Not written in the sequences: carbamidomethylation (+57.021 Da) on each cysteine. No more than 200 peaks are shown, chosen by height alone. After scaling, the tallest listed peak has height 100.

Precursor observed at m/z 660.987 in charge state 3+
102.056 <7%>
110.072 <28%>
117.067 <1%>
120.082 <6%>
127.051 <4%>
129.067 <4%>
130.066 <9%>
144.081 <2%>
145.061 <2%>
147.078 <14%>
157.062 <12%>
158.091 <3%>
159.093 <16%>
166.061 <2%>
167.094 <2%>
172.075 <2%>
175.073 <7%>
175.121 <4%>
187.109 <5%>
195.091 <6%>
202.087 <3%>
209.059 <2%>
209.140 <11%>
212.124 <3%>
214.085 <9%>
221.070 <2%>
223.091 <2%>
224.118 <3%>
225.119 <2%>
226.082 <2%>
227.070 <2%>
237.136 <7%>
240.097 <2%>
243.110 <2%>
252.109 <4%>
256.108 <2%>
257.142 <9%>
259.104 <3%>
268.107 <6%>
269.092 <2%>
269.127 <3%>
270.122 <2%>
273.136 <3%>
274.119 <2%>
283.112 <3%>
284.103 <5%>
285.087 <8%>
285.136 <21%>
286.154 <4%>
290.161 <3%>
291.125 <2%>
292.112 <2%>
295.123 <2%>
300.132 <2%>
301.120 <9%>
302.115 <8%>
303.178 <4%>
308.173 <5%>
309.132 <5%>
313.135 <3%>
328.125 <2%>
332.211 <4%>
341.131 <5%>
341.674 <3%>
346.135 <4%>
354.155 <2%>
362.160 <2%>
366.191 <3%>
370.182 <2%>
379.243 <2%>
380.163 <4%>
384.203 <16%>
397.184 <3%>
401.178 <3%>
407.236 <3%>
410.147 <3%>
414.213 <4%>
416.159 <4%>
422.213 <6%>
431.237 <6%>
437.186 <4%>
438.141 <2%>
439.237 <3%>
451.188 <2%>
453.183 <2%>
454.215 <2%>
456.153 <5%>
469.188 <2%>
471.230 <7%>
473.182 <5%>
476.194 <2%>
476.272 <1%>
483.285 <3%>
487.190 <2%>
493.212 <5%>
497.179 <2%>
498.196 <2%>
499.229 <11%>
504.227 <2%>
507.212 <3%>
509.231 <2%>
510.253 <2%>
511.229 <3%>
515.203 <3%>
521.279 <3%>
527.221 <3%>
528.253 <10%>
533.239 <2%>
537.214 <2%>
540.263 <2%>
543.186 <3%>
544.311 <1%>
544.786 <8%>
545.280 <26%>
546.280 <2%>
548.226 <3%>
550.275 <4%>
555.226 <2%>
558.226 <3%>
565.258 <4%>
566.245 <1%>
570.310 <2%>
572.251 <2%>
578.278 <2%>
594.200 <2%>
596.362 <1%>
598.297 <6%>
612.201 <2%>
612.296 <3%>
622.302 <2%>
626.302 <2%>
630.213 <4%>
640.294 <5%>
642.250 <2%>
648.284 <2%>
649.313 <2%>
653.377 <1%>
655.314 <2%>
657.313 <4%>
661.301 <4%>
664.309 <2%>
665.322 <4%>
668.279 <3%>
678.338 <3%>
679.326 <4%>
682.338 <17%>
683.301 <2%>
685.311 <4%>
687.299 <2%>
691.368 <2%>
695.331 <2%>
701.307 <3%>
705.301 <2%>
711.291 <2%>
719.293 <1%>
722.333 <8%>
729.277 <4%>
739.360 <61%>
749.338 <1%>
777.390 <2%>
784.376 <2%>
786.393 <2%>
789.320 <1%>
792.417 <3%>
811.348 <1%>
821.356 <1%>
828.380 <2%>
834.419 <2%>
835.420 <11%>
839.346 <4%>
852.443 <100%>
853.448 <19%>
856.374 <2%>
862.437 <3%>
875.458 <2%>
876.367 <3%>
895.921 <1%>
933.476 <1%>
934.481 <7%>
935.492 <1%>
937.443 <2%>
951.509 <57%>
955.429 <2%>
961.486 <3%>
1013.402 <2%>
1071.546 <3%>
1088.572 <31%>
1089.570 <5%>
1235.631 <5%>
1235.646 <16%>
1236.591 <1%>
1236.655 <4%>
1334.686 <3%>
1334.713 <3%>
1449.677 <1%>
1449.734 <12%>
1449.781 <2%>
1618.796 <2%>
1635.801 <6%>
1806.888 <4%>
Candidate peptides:
* SSGNWDVFHVLGHNQQR	99%
PTMs: none; Monoisotopic mass: 1979.9351 Da; Intensity explained: 66%; Bonds covered: 14 of 16; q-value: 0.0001; Neutral mass: 1979.939 Da; Order taken from the database: G3-N4
Fragment assignments: H immonium 110.07 | int. SG-CO 117.07 | F immonium 120.08 | int. SG-H2O 127.05 | int. SG 145.06 | a2 147.08 | b2-H2O 157.06 | y1-NH3 158.09 | W immonium 159.09 | b2 175.07 | y1 175.12 | int. HV-CO 209.14 | b3-H2O 214.09 | int. HV 237.14 | int. NQ 243.11 | int. HN 252.11 | int. FH-CO 257.14 | int. SGN 259.10 | int. WD-CO 274.12 | int. FH 285.14 | y2-NH3 286.15 | int. WD 302.12 | y2 303.18 | int. LGH 308.17 | int. GHN 309.13 | b4-H2O 328.13 | y5²⁺ 341.67 | b4 346.14 | y6²⁺ 370.18 | int. VFH 384.20 | y3-NH3 414.21 | int. NWD 416.16 | int. LGHN 422.21 | y3 431.24 | int. GHNQ 437.19 | int. GNWD 473.18 | int. DVFH 499.23 | b9-NH3²⁺ 507.21 | y4-NH3 528.25 | y9²⁺ 544.79 | y4 545.28 | y4+i 546.28 | b10²⁺ 565.26 | b6-NH3 630.21 | p-NH3³⁺ 655.31 | y5-NH3 665.32 | y5 682.34 | y6-NH3 722.33 | b7-NH3 729.28 | y6 739.36 | y7-NH3 835.42 | y7 852.44 | y7+i 853.45 | b8-NH3 876.37 | y8-NH3 934.48 | y8-NH3+i 935.49 | y8 951.51 | b9-NH3 1013.40 | y9-NH3 1071.55 | y9 1088.57 | y9+i 1089.57 | y10 1235.65 | y10+i 1236.66 | y11 1334.71 | y12 1449.73 | y13-NH3 1618.80 | y13 1635.80 | y15 1806.89

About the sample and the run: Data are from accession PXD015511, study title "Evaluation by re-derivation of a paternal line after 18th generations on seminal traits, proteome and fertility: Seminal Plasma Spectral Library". Species: Oryctolagus cuniculus. Sample details: strain: paternal line R; material: seminal plasma; extract: 1D SDS-PAGE gel slices, in-gel trypsin digest. The protein sample was treated with trypsin for digestion. Run on TripleTOF 5600.